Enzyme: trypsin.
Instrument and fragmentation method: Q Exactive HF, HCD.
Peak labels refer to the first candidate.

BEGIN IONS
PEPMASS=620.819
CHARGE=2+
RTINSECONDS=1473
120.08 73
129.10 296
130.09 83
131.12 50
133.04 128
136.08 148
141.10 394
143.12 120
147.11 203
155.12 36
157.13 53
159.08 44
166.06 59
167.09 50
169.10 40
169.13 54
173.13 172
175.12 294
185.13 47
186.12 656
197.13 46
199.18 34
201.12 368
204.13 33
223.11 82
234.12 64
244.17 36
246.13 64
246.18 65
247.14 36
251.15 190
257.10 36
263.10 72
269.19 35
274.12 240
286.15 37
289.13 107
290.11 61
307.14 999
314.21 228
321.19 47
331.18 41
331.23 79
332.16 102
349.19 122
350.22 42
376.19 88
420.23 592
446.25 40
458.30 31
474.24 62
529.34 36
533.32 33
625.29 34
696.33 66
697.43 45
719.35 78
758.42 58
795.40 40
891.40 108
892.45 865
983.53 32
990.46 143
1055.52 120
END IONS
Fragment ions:
175.12,y1 +R
625.29,y5
696.33,y6 +A
795.40,y7 +V
892.45,y8 +P
1055.52,y9 +Y
349.19,b2 +K(cam)Y
446.25,b3 +P
331.18,b2-H2O
332.16,b2-NH3
321.19,a2
120.08,imm F
136.08,imm Y
Best match: K(cam)YPVASFTDR 55%; alternatively (cam)-KYPVASFTDR 35%
These differ only in where the modification sits.
Precursor neutral mass: 1239.623 Da